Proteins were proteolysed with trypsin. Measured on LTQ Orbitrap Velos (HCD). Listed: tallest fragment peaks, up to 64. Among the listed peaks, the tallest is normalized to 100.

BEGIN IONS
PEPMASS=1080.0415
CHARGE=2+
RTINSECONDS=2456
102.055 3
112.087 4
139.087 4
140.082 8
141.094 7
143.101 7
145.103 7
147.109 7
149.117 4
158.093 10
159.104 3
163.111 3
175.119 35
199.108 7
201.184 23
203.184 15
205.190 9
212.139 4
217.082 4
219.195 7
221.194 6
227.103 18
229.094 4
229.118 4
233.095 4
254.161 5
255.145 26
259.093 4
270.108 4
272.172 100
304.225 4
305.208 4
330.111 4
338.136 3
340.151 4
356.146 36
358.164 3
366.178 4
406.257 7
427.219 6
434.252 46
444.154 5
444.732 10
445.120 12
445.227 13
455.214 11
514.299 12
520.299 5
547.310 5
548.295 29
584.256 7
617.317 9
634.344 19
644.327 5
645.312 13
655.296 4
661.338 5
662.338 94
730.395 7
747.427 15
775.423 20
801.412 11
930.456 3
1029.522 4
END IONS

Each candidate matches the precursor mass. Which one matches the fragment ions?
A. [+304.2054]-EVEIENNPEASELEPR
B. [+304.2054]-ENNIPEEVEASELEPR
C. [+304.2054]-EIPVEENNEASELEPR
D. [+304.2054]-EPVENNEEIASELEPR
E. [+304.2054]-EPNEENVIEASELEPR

B = [+304.2054]-ENNIPEEVEASELEPR. Matched b and y ion counts: 8 for A, 10 for B, 7 for C, 6 for D and 7 for E.

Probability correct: 0.99
Interpreted peaks: {"175.119": "y1 +R", "272.172": "y2 +P", "514.299": "y4 +LE", "801.412": "y7 +ASE", "930.456": "y8 +E", "1029.522": "y9 +V", "434.252": "b1 +[+304.2054]-E", "548.295": "b2 +N", "662.338": "b3 +N", "775.423": "b4 +I", "158.093": "y1-NH3", "254.161": "y2-H2O", "255.145": "y2-NH3", "645.312": "b3-NH3", "406.257": "a1", "520.299": "a2", "634.344": "a3", "747.427": "a4", "199.108": "PE-CO internal", "217.082": "SE internal", "227.103": "PE internal", "229.094": "NN internal", "229.118": "EV internal", "259.093": "EE internal", "338.136": "PEE-H2O internal", "340.151": "EEV-H2O internal", "356.146": "PEE internal", "358.164": "EEV internal", "455.214": "PEEV internal", "584.256": "PEEVE internal", "655.296": "PEEVEA internal", "102.055": "Imm-E", "112.087": "Imm-R-NH3", "305.208": "whole tag"}